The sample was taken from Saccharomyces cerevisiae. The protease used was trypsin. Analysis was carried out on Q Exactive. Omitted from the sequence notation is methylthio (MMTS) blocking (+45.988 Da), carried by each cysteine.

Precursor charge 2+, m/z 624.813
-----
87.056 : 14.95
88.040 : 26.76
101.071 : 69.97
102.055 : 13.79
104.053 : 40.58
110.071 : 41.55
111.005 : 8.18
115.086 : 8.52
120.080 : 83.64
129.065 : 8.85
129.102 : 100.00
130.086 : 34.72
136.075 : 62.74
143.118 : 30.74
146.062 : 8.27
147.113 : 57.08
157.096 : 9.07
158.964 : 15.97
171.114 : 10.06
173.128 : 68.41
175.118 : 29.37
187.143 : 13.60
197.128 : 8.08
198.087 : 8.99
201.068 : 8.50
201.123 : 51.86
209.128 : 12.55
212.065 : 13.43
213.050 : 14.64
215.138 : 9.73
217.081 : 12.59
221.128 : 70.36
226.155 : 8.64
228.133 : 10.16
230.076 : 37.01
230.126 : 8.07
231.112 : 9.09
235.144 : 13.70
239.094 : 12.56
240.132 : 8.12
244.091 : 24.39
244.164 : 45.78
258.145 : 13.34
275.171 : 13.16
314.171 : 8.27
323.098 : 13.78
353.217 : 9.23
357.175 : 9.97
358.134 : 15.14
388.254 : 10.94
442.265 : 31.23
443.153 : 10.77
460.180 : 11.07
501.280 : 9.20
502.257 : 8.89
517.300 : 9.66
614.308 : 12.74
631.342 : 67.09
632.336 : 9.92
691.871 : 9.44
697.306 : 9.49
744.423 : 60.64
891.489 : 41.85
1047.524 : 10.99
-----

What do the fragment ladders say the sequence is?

The precursor at m/z 624.813 with charge 2+ has a neutral mass of 1247.611 Da.

y series read C-terminus first; origin at water plus a proton (19.018):
y1 147.113: +128.095 = K
y2 275.171: +128.058 = Q
y3 388.254: +113.083 = L/I
y4 517.300: +129.046 = E
y5 631.342: +114.042 = N
y6 744.423: +113.081 = L/I
y7 891.489: +147.066 = F
From the final y ion to the full peptide (MH+): 357.13 = an unread stretch

b-ion series, N-terminus onward, starting at 1.007 (a proton):
b2 230.076: +229.069 = perhaps D + N (order unknown)
b3 358.134: +128.058 = Q

That gives <gap 229.069>QFLNELQK; these steps do not settle the rest. I and L are not distinguished.

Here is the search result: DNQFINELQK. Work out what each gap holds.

Gap 229.069 -> DN (229.070)
Total: 1247.615 Da calculated, 1247.611 Da from the precursor.

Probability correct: 0.99
What each peak is: y(1) at 147.113; y(2) at 275.171; y(3) at 388.254; y(4) at 517.300; y(5) at 631.342; y(6) at 744.423; y(7) at 891.489; b(2) at 230.076; b(3) at 358.134; y(1)-H2O at 129.102; y(1)-NH3 at 130.086; y(2)-NH3 at 258.145; y(5)-NH3 at 614.308; b(2)-H2O at 212.065; b(2)-NH3 at 213.050; a(1) at 88.040; internal-INE at 357.175; N immonium at 87.056; Q immonium at 101.071; E immonium at 102.055; F immonium at 120.080